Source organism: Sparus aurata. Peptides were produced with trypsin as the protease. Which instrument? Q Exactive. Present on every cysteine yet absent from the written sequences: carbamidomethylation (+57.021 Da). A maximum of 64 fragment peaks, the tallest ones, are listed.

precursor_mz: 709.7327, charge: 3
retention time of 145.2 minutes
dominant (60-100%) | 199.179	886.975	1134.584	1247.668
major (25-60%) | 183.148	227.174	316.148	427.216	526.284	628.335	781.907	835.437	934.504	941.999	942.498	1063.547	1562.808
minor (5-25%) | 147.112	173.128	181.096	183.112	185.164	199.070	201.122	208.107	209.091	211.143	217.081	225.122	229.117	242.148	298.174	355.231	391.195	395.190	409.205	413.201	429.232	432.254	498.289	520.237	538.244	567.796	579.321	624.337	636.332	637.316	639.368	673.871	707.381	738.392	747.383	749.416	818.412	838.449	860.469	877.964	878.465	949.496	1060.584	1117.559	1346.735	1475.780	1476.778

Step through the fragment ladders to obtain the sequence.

Since the precursor at m/z 709.7327 has charge 3+, its neutral mass is 2126.176 Da.

The y ions, taken from the C-terminus, build up from water plus a proton (19.018):
y1 147.112: +128.094 = K
y3 432.254: +285.142 = tentatively E + R, or V + W, order unknown
y4 579.321: +147.067 = F
y5 707.381: +128.060 = Q
y6 835.437: +128.056 = Q
y7 934.504: +99.067 = V
y8 1063.547: +129.043 = E
y9 1134.584: +71.037 = A
y10 1247.668: +113.084 = L/I
y11 1346.735: +99.067 = V
y12 1475.780: +129.045 = E
y13 1562.808: +87.028 = S
From: last y ion; to: whole peptide (MH+); difference: 564.38 = residues left unassigned

We read the b series from the N-terminus, starting from a proton (1.007):
b2 227.174: +226.167 = tentatively L/I + L/I
b3 355.231: +128.057 = Q

Given the precursor mass, the b ion at 355.231 and the y ion at 1562.808 break bonds that are 210.15 apart: tentatively L/I + P, order unknown

Sequence with mass gaps: [226.167]Q[210.15]SEVLAEVQQF[285.142]K. Any L could be I.

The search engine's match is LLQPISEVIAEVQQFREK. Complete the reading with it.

Gap 226.167 -> LL (226.168)
Gap 210.15 -> PI (210.137)
Gap 285.142 -> RE (285.144)
Whole peptide: calculated 2126.174 Da, measured 2126.176.

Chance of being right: 0.99
Fragment annotation: 147.11: y1 +K, 432.25: y3 +RE, 579.32: y4 +F, 707.38: y5 +Q, 835.44: y6 +Q, 934.50: y7 +V, 1063.55: y8 +E, 1134.58: y9 +A, 567.80: y9^2+, 1247.67: y10 +I, 624.34: y10^2+, 1346.74: y11 +V, 673.87: y11^2+, 1475.78: y12 +E, 738.39: y12^2+, 1562.81: y13 +S, 781.91: y13^2+, 838.45: y14^2+ +I, 886.98: y15^2+ +P, 227.17: b2 +LL, 355.23: b3 +Q, 818.41: y6-NH3, 1117.56: y9-NH3, 877.96: y15-H2O^2+, 878.47: y15-NH3^2+, 942.00: y16-H2O^2+, 942.50: y16-NH3^2+, 199.18: a2, 173.13: IS-CO internal, 183.11: IS-H2O internal, 183.15: PI-CO internal, 199.07: SE-H2O internal, 201.12: IS internal, 211.14: PI internal, 217.08: SE internal, 229.12: EV internal, 242.15: LQ internal, 298.17: PIS internal, 316.15: SEV internal, 427.22: PISE internal, 429.23: ISEV internal, 526.28: PISEV internal, 639.37: PISEVI internal, 1476.78: y12 isotope